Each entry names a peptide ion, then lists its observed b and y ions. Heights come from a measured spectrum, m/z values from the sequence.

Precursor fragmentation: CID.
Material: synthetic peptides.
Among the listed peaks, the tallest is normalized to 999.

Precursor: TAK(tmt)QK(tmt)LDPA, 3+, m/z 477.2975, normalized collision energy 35
187.11	130	y(2)
302.13	40	y(3)
415.22	260	y(4)
450.77	20	y(6)²⁺
508.34	40	b(5)²⁺
530.35	10	b(3)
564.88	180	b(6)²⁺
622.39	999	b(7)²⁺
629.40	20	y(7)²⁺

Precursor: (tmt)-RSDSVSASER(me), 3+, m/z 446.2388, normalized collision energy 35
189.13	250	y(1)
193.64	50	b(1)²⁺
237.16	40	b(2)²⁺
282.14	10	y(5)²⁺
294.67	999	b(3)²⁺
318.18	20	y(2)
331.68	30	y(6)²⁺
338.18	80	b(4)²⁺
375.19	70	y(7)²⁺
386.27	80	b(1)
387.72	80	b(5)²⁺
405.21	100	y(3)
431.24	200	b(6)²⁺
432.71	50	y(8)²⁺
466.75	60	b(7)²⁺
476.25	70	y(4)
510.27	80	b(8)²⁺
563.28	170	y(5)
574.79	350	b(9)²⁺
588.33	20	b(3)
662.35	40	y(6)
675.36	30	b(4)
749.38	320	y(7)
774.43	10	b(5)

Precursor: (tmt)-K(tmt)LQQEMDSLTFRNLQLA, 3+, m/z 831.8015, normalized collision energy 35
294.22	20	b(1)²⁺
350.76	20	b(2)²⁺
414.79	102	b(3)²⁺
478.82	82	b(4)²⁺
543.34	326	b(5)²⁺
587.43	61	b(1)
608.86	143	b(6)²⁺
666.37	999	b(7)²⁺
700.51	102	b(2)
709.89	184	b(8)²⁺
714.43	122	y(6)
766.43	143	b(9)²⁺
816.96	61	b(10)²⁺
861.49	82	y(7)
890.49	41	b(11)²⁺
956.63	20	b(4)
962.54	184	y(8)
968.54	61	b(12)²⁺
1025.56	102	b(13)²⁺
1075.63	82	y(9)
1082.10	224	b(14)²⁺
1085.67	20	b(5)
1146.13	530	b(15)²⁺
1162.66	326	y(10)
1277.68	82	y(11)
1331.74	41	b(7)
1408.73	61	y(12)
1537.77	20	y(13)

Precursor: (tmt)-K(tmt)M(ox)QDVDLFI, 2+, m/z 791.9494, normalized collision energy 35
489.28	333	b(4)²⁺
507.28	61	y(4)
538.81	61	b(5)²⁺
587.43	91	b(1)
596.33	939	b(6)²⁺
652.87	818	b(7)²⁺
726.40	999	b(8)²⁺

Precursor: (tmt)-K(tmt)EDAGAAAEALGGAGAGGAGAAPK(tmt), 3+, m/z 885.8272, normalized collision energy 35
376.28	50	y(1)
416.25	20	b(3)²⁺
473.33	390	y(2)
544.37	100	y(3)
586.84	30	b(8)²⁺
615.40	60	y(4)
651.36	50	b(9)²⁺
672.42	140	y(5)
686.88	130	b(10)²⁺
742.41	20	y(16)²⁺
743.46	220	y(6)
771.93	110	b(12)²⁺
777.93	10	y(17)²⁺
800.48	110	y(7)
813.44	10	y(18)²⁺
831.50	70	b(3)
835.96	230	b(14)²⁺
857.50	180	y(8)
864.47	380	b(15)²⁺
899.99	250	b(16)²⁺
912.99	10	y(21)²⁺
928.54	190	y(9)
957.01	70	b(18)²⁺
985.56	90	y(10)
992.53	220	b(19)²⁺
1021.04	170	b(20)²⁺
1030.59	10	b(6)
1056.60	440	y(11)
1092.08	999	b(22)²⁺
1113.62	30	y(12)
1170.64	70	y(13)
1283.73	10	y(14)
1485.83	30	b(11)
1670.91	20	b(14)

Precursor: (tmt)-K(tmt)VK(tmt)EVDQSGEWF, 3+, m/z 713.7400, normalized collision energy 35
352.17	30	y(2)
522.38	20	b(3)²⁺
586.90	60	b(4)²⁺
587.43	90	b(1)
636.44	50	b(5)²⁺
693.95	500	b(6)²⁺
753.32	30	y(6)
757.98	80	b(7)²⁺
801.50	60	b(8)²⁺
830.01	90	b(9)²⁺
894.53	999	b(10)²⁺
987.57	120	b(11)²⁺

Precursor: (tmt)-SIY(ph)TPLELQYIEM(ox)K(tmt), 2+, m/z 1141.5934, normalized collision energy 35
317.20	10	b(1)
376.28	250	y(1)
430.29	210	b(2)
523.31	200	y(2)
649.85	20	y(8)²⁺
652.35	380	y(3)
673.32	490	b(3)
706.39	10	y(9)²⁺
754.92	110	y(10)²⁺
765.44	240	y(4)
774.36	659	b(4)
871.42	110	b(5)
928.50	490	y(5)
983.50	120	y(13)²⁺
984.50	430	b(6)
1056.56	619	y(6)
1113.54	999	b(7)
1169.64	609	y(7)
1226.63	470	b(8)
1298.69	480	y(8)
1354.69	649	b(9)
1411.77	90	y(9)
1508.82	949	y(10)
1517.75	290	b(10)
1609.87	260	y(11)
1630.83	470	b(11)
1759.88	290	b(12)
1852.90	210	y(12)
1906.91	120	b(13)
1965.98	170	y(13)

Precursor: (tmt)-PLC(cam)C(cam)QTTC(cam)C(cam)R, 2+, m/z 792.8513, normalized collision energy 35
327.22	10	b(1)
440.31	90	b(2)
493.19	20	y(7)²⁺
495.18	40	y(3)
596.23	80	y(4)
600.34	80	b(3)
629.74	10	y(9)²⁺
697.28	70	y(5)
760.37	999	b(4)
825.33	50	y(6)
888.43	120	b(5)
985.36	110	y(7)
989.47	130	b(6)
1090.52	90	b(7)
1145.40	160	y(8)
1250.55	60	b(8)
1258.48	50	y(9)
1410.58	70	b(9)

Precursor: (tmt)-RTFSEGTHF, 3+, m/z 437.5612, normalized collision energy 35
166.09	110	y(1)
193.64	11	b(1)²⁺
295.63	11	y(5)²⁺
303.15	55	y(2)
317.70	11	b(3)²⁺
339.15	11	y(6)²⁺
361.21	33	b(4)²⁺
386.27	22	b(1)
404.19	22	y(3)
412.68	22	y(7)²⁺
425.73	154	b(5)²⁺
454.25	66	b(6)²⁺
461.21	22	y(4)
504.77	571	b(7)²⁺
573.30	999	b(8)²⁺
590.26	11	y(5)
677.29	22	y(6)
1008.53	22	b(7)